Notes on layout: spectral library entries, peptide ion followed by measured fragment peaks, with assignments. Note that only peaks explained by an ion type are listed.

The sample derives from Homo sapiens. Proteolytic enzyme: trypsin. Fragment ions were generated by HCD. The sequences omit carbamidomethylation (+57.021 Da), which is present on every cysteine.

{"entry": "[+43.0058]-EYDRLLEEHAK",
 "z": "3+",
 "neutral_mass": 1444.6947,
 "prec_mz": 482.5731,
 "mz": [102.06,110.07,129.10,130.09,136.08,145.06,147.11,173.06,200.14,201.12,218.15,298.15,355.21,466.24,476.90,484.25,498.29,555.80,607.25,613.29,628.32,637.33,720.33,726.38],
 "intensity": [45,20,24,14,18,36,30,39,6,4,10,4,8,5,7,12,7,25,5,26,6,100,6,7],
 "ion": ["Imm-E","Imm-H","y1-H2O","y1-NH3","Imm-Y","a1","y1","b1","y2-H2O","y2-NH3","y2","y5-H2O^2+","y3","y4-H2O","p-NH3^3+","y4","y8^2+","y9^2+","b4","y5","y10-H2O^2+","y10^2+","b5","y6"]}
Reliability: 99%

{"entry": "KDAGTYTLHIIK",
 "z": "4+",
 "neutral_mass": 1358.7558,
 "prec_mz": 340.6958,
 "mz": [110.07,129.10,130.09,136.08,141.07,147.11,159.08,187.07,187.14,215.14,223.16,226.12,227.10,237.12,242.19,244.13,251.15,255.67,260.20,297.16,298.14,312.22,315.17,334.19,352.20,354.18,355.16,362.74,364.23,372.19,373.28,455.22,465.28,473.24,510.34,623.42,724.47],
 "intensity": [71,58,47,100,7,54,16,8,72,6,43,14,34,17,7,22,78,26,30,8,20,12,17,12,38,11,10,9,39,23,28,15,19,5,49,15,10],
 "ion": ["Imm-H","y1-H2O","y1-NH3","Imm-Y","GT-H2O internal","y1","GT internal","DA internal","y3^2+","TL internal","LH-CO internal","b2-H2O","b2-NH3","b5^2+","y2-H2O","b2","LH internal","y4^2+","y2","b3-H2O","b3-NH3","y5^2+","b3","TLH-H2O internal","TLH internal","b4-H2O","b4-NH3","y6^2+","LHI internal","b4","y3","b5-H2O","TLHI internal","b5","y4","y5","y6"]}
Reliability: 99%

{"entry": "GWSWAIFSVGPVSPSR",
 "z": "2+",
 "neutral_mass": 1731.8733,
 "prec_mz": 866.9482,
 "mz": [155.08,159.09,175.12,185.09,216.11,244.11,246.12,274.12,327.14,331.14,342.18,345.16,359.20,446.23,588.25,642.36,682.36,683.33,699.38,798.44,885.48,1032.55,1128.61,1145.63,1216.67,1402.75],
 "intensity": [13,18,14,3,4,14,3,10,4,6,3,10,17,21,6,33,3,5,74,27,54,100,10,45,38,6],
 "ion": ["GP internal","Imm-W","y1","SP internal","a2","b2","WS-CO internal","WS internal","SWA-H2O internal","b3","y3-NH3","SWA internal","y3","y4","b5","y6","y7-NH3","b6-H2O","y7","y8","y9","y10","y11-NH3","y11","y12","y13"]}
Reliability: 99%

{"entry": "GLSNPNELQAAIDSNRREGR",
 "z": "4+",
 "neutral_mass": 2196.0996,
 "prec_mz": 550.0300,
 "mz": [143.12,171.11,175.12,200.10,202.08,212.10,240.13,341.14,429.22,437.73,587.31,609.31,613.82,614.31,622.82,677.85,678.34,686.85,734.39,734.89,743.39,798.91,799.41,807.91,855.93,856.43,864.94,913.47],
 "intensity": [100,28,42,77,14,34,11,24,16,40,15,79,11,21,31,18,30,33,16,20,26,13,22,19,14,22,21,12],
 "ion": ["a2","b2","y1","QA internal","SN internal","NP internal","b3-H2O","PNE internal","y7-NH3^2+","y7^2+","y10^2+","y16^3+","y11-H2O^2+","y11-NH3^2+","y11^2+","y12-H2O^2+","y12-NH3^2+","y12^2+","y13-H2O^2+","y13-H2O^2+ iso1","y13^2+","y14-H2O^2+","y14-NH3^2+","y14^2+","y15-H2O^2+","y15-H2O^2+ iso1","y15^2+","y16^2+"]}
Reliability: 99%

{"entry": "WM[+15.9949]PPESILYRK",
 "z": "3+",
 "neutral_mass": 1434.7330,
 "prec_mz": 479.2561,
 "mz": [102.06,129.10,136.08,159.09,195.11,199.11,199.18,227.10,227.18,270.12,290.19,324.16,334.12,346.73,390.24,411.19,466.28,503.29,528.23,542.81,543.31,551.82,579.36,593.34,625.34,692.45,744.30,779.48,908.52,1005.58],
 "intensity": [5,3,4,44,5,5,11,6,5,5,5,12,13,3,3,12,21,28,3,4,6,100,42,5,4,7,7,18,10,22],
 "ion": ["Imm-E","y1-H2O","Imm-Y","Imm-W","PP internal","PE-CO internal","IL-CO internal","PE internal","IL internal","b2-CH4SO","y4^2+","PPE internal","b2","y5^2+","y6^2+","PPES internal","y3","y8^2+","b4","y9-H2O^2+","y9-H2O^2+ iso1","y9^2+","y4","y10-CH4SO^2+","y10^2+","y5","b6","y6","y7","y8"]}
Reliability: 99%